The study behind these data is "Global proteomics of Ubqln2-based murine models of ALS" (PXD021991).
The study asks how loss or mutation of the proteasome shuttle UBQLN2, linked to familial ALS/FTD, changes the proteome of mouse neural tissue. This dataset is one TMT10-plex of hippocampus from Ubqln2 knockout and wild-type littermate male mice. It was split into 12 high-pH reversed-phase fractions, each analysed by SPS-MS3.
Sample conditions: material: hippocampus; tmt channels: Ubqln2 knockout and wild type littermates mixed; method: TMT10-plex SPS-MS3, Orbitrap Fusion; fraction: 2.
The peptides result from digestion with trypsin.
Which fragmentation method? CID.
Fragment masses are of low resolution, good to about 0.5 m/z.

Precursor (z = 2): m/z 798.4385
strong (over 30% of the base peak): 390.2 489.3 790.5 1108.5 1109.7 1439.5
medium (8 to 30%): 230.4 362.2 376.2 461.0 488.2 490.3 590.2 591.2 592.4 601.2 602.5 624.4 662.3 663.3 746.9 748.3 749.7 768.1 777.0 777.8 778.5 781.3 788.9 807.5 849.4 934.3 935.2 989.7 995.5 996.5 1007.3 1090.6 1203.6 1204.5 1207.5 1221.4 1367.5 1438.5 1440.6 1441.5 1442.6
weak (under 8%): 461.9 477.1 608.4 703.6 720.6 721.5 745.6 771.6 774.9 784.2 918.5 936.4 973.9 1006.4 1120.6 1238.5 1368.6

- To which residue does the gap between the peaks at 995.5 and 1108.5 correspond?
  Subtraction gives 113.0, which matches the residue mass of leucine or isoleucine (L/I) (113.1).

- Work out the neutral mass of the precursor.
  Take the m/z, subtract 1.00728, multiply what remains by 2, and you get 1594.862 Da.

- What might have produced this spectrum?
  [TMT6plex]-EELFGEASAGK[TMT6plex]
Reliability: 0.98
Close rivals: -

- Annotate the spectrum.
  1108.5 → y9
489.3 → y8-H2O++
1109.7 → y9 iso1
376.2 → y1
488.2 → b2
601.2 → b3
662.3 → y5
748.3 → b4
1090.6 → y9-H2O
934.3 → b6
995.5 → y8

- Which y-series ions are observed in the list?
  y1, y5, y8 and y9.

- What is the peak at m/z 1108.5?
  The annotation at m/z 1108.5 is y9, which stands for the last 9 residues (LFGEASAGK), charge 1+.

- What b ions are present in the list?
  b2, b3, b4 and b6.

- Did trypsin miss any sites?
  No, none.